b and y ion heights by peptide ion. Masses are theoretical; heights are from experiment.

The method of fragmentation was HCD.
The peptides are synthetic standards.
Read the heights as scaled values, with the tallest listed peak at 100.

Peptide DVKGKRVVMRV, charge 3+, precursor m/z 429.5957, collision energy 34
[118.0863, 1.2] y1
[203.1176, 0.1] y3 2+
[215.1026, 7.0] b2
[252.6518, 0.1] y4 2+
[274.1874, 0.6] y2
[302.1860, 0.1] y5 2+
[342.7112, 1.4] b6 2+
[380.2365, 2.9] y6 2+
[392.2454, 0.3] b7 2+
[405.2278, 2.3] y3
[441.7796, 0.3] b8 2+
[444.2840, 4.7] y7 2+
[472.7947, 84.6] y8 2+
[504.2963, 2.6] y4
[536.8422, 100.0] y9 2+
[585.3504, 0.2] b10 2+
[586.3765, 2.9] y10 2+
[603.3647, 2.2] y5
[783.4835, 0.1] b7

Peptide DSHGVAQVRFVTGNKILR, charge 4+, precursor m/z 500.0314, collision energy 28
[175.1190, 16.9] y1
[201.1472, 8.2] y3 2+
[203.0663, 6.1] b2
[265.1947, 15.6] y4 2+
[288.2030, 52.7] y2
[322.2161, 9.7] y5 2+
[340.1252, 26.6] b3
[348.1590, 1.3] b7 2+
[350.7269, 6.9] y6 2+
[397.1466, 10.3] b4
[397.6932, 0.7] b8 2+
[401.2871, 79.5] y3
[433.2264, 0.5] b12 3+
[434.9384, 1.2] y11 3+
[450.7849, 1.6] y8 2+
[475.7438, 5.8] b9 2+
[477.6245, 2.7] y12 3+
[501.3036, 22.9] y13 3+
[524.3191, 3.7] y9 2+
[529.3820, 15.1] y4
[532.9462, 1.4] b15 3+
[534.3264, 13.7] y14 3+
[549.2780, 10.0] b10 2+
[553.3336, 100.0] y15 3+
[567.2521, 3.0] b6
[570.6409, 5.6] b16 3+
[598.8122, 14.5] b11 2+
[599.0198, 24.0] y16 3+
[602.3697, 2.2] y10 2+
[608.3356, 1.3] b17 3+
[643.4250, 3.8] y5
[649.3360, 9.6] b12 2+
[651.9039, 3.3] y11 2+
[677.8467, 11.3] b13 2+
[695.3107, 2.4] b7
[700.4464, 3.8] y6
[715.9332, 3.9] y12 2+
[734.8682, 11.8] b14 2+
[751.4517, 14.9] y13 2+
[798.9157, 3.4] b15 2+
[801.4941, 3.9] y7
[829.4966, 1.8] y15 2+

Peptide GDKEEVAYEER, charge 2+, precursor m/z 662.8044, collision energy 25
[173.0557, 1.2] b2
[175.1190, 11.4] y1
[301.1506, 18.8] b3
[304.1616, 31.7] y2
[430.1932, 37.9] b4
[433.2041, 15.6] y3
[559.2358, 33.6] b5
[576.7802, 84.3] y9 2+
[596.2675, 37.9] y4
[634.2937, 9.9] y10 2+
[658.3043, 44.4] b6
[667.3046, 100.0] y5
[729.3414, 19.0] b7
[766.3730, 60.8] y6
[892.4047, 8.3] b8
[895.4156, 83.4] y7
[1021.4473, 12.9] b9
[1024.4581, 87.6] y8
[1150.4899, 5.2] b10
[1152.5531, 2.3] y9

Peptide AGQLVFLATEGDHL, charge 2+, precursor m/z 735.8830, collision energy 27
[129.0659, 5.3] b2
[132.1019, 0.6] y1
[257.1244, 68.4] b3
[269.1608, 10.2] y2
[370.2085, 48.5] b4
[384.1878, 2.5] y3
[441.2092, 12.8] y4
[469.2769, 27.3] b5
[501.7482, 0.5] y9 2+
[570.2518, 7.8] y5
[607.8244, 0.5] y11 2+
[616.3453, 10.4] b6
[671.2995, 23.4] y6
[671.8537, 0.8] y12 2+
[729.4294, 6.5] b7
[742.3366, 41.5] y7
[800.4665, 3.1] b8
[855.4207, 32.1] y8
[901.5142, 0.9] b9
[1002.4891, 100.0] y9
[1101.5575, 43.8] y10
[1214.6416, 15.4] y11

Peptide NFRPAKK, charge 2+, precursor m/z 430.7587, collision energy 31
[147.1128, 85.7] y1
[262.1186, 7.8] b2
[275.2078, 7.5] y2
[418.2197, 34.3] b3
[443.2976, 12.6] y4
[586.3096, 21.8] b5
[599.3987, 14.0] y5
[714.4045, 100.0] b6
[746.4672, 7.8] y6

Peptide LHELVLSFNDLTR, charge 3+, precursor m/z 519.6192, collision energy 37
[175.1190, 32.0] y1
[251.1503, 51.6] b2
[276.1666, 26.2] y2
[380.1928, 90.9] b3
[383.1981, 1.3] y6 2+
[389.2507, 59.2] y3
[493.2769, 68.0] b4
[504.2776, 56.0] y4
[592.3453, 73.1] b5
[618.3206, 100.0] y5
[705.4294, 14.5] b6
[765.3890, 37.1] y6
[792.4614, 9.1] b7
[852.4210, 46.0] y7
[965.5051, 5.2] y8

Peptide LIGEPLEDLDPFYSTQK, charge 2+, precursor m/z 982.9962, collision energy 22
[147.1128, 18.3] y1
[227.1754, 31.3] b2
[284.1969, 18.5] b3
[413.2395, 67.1] b4
[463.2511, 17.4] y4
[623.3763, 8.9] b6
[626.3144, 8.5] y5
[752.4189, 11.4] b7
[776.8801, 100.0] y13 2+
[867.4458, 11.6] b8
[869.9122, 25.7] y15 2+
[870.4356, 96.1] y7
[926.4542, 20.8] y16 2+
[980.5299, 18.0] b9
[985.4625, 20.1] y8
[1095.5569, 26.4] b10
[1098.5466, 13.3] y9
[1213.5735, 22.7] y10
[1552.7529, 71.9] y13

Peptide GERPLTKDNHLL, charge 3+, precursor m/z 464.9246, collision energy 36
[132.1019, 9.2] y1
[172.0899, 1.8] b3 2+
[187.0713, 9.4] b2
[245.1860, 11.3] y2
[277.1583, 1.1] b5 2+
[327.6821, 2.6] b6 2+
[343.1725, 51.5] b3
[382.2449, 5.2] y3
[440.2252, 12.1] b4
[449.2431, 8.3] b8 2+
[496.2878, 2.5] y4
[506.2645, 12.1] b9 2+
[553.3093, 37.3] b5
[574.7940, 100.0] b10 2+
[611.3148, 9.2] y5
[631.3360, 2.2] b11 2+
[654.3569, 16.0] b6
[739.4097, 5.3] y6
[782.4519, 3.6] b7
[840.4574, 2.7] y7
[897.4789, 7.5] b8
[1011.5218, 8.3] b9

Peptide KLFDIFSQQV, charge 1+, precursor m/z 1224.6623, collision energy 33
[246.1448, 15.5] y2
[389.2547, 42.0] b3
[504.2816, 97.8] b4
[617.3657, 100.0] b5
[764.4341, 62.0] b6
[851.4662, 44.1] b7
[979.5247, 49.9] b8
[1107.5834, 28.5] b9